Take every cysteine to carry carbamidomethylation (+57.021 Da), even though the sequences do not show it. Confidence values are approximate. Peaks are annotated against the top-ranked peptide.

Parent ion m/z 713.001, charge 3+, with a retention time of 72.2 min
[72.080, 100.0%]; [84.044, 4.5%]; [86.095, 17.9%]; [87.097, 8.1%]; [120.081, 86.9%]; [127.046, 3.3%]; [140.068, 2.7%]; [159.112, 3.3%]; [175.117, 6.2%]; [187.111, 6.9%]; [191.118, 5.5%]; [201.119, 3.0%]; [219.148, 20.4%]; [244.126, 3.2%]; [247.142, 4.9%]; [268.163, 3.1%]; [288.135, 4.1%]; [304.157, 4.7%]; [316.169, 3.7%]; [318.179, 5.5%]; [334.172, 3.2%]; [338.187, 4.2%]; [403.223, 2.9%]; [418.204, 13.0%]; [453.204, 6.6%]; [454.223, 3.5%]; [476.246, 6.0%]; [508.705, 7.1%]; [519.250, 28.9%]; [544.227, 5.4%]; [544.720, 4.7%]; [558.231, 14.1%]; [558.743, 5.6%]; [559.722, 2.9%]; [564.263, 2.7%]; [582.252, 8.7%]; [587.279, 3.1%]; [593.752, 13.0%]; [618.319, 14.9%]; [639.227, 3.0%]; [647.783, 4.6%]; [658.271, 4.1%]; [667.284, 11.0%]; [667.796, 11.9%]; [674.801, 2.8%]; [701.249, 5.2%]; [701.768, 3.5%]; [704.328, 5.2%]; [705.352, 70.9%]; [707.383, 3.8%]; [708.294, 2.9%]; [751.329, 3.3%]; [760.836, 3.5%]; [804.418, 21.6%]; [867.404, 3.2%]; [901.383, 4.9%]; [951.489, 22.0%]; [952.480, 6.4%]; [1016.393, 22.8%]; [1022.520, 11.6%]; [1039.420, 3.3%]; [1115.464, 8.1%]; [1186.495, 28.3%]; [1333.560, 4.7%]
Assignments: 175.12 y(1), 304.16 y(2), 418.20 y(3), 519.25 y(4), 618.32 y(5), 705.35 y(6), 804.42 y(7), 951.49 y(8), 476.25 y(8)(2+), 1022.52 y(9), 338.19 b(3), 453.20 b(4), 582.25 b(5), 901.38 b(8), 1016.39 b(9), 508.71 b(9)(2+), 1115.46 b(10), 558.23 b(10)(2+), 1186.50 b(11), 593.75 b(11)(2+), 1333.56 b(12), 667.28 b(12)(2+), 658.27 b(12)-18(2+), 751.33 b(14)-18(2+), 219.15 int. FV-28, 247.14 int. FV, 318.18 int. VAF, 334.17 int. FVS, 72.08 immonium V, 84.04 immonium E-18, 86.10 immonium L/I, 120.08 immonium F
Proposed peptide: SLHDEFGDDVAFVSVTNER
Estimated probability: 99%
PTMs: none
Elemental formula: C92H137N25O34
Cleavages seen: 14 of 18
Protein match: Thioredoxin (trxA, I3R404)
Location: 101-119
Observed mass: 2135.981 Da
Order taken from the database: S1-H3, F6-D8

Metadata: Sampled organism(s): Haloferax mediterranei ATCC 33500. Conditions of this sample: strain: R-4 (ATCC 33500); material: membrane fraction (detergent micelles); genotype: wild type; treatment: anaerobic with 50 mM nitrate (denitrifying); time: 6 days anaerobic incubation; medium: 20% salt water with 0.5% yeast extract; extract: Triton X-100 solubilised membrane proteins; method: reversed-phase peptide LC, positive ESI QTOF, Auto MS/MS. Digest: trypsin. The spectra were recorded with CID fragmentation.